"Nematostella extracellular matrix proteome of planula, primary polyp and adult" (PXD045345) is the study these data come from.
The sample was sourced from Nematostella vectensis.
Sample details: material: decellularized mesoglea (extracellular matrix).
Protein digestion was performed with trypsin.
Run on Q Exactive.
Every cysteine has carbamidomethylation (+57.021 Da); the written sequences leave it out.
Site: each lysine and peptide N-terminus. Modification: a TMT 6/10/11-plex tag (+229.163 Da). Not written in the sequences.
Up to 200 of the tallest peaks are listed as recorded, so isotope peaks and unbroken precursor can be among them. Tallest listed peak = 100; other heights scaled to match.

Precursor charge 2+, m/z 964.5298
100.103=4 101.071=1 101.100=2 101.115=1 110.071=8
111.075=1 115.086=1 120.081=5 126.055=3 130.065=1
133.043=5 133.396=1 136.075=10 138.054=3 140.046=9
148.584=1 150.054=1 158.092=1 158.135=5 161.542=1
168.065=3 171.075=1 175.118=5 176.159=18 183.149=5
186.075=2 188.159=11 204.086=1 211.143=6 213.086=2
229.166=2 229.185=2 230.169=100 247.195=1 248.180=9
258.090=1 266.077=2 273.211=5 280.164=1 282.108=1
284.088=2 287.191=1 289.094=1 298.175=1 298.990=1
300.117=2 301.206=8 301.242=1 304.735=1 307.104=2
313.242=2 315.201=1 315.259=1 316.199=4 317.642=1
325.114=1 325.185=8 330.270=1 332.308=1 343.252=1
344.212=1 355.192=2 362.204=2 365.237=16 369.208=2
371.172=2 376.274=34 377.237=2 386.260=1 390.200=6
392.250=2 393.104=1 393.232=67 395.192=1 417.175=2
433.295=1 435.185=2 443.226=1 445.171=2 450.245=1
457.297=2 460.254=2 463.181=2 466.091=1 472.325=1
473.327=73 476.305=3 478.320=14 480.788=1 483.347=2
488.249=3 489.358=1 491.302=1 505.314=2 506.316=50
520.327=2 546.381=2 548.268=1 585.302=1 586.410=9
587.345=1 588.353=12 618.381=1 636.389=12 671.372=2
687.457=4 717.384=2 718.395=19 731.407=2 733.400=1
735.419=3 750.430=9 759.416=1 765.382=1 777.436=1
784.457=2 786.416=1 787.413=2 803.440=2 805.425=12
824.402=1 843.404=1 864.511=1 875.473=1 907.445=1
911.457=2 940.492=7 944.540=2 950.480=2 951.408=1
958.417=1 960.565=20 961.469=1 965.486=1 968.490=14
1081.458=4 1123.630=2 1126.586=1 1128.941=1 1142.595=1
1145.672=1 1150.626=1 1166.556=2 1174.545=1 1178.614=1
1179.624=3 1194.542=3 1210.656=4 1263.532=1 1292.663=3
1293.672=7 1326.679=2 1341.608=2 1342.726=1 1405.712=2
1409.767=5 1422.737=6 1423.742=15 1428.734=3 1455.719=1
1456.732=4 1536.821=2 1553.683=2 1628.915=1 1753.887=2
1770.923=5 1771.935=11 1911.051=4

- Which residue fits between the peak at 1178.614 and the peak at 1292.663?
  Taking the difference yields 114.049, in agreement with asparagine (N), residue mass 114.043.

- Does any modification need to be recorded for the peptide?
  Nope.

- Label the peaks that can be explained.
  230.169 = cleaved tag, 473.327 = y2, 393.232 = b1, 506.316 = b2, 376.274 = y1, 960.565 = y6, 718.395 = b4, 365.237 = a1, 968.490 = b6, 478.320 = a2, 636.389 = y3, 805.425 = b5, 136.075 = immonium Y, 750.430 = y4, 325.185 = int PLN, 940.492 = a6, 1422.737 = y10, 211.143 = int LP, 183.149 = int LP-CO, 1210.656 = y8, 1292.663 = b9, 488.249 = int YPLN, 787.413 = b5-H2O, 1123.630 = y7, 213.086 = int PD, 950.480 = b6-H2O, 463.181 = int PDSY, 300.117 = int PDS, 1405.712 = y10-NH3, 1178.614 = b8, 585.302 = int PLNYP, 480.788 = y6++, 733.400 = y4-NH3, 1455.719 = b10, 1150.626 = a8, 777.436 = a5, 759.416 = y11-H2O++, 282.108 = int PDS-H2O, 618.381 = y3-H2O

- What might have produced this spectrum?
  YLPDSYPLNYPK
Estimated probability: 99%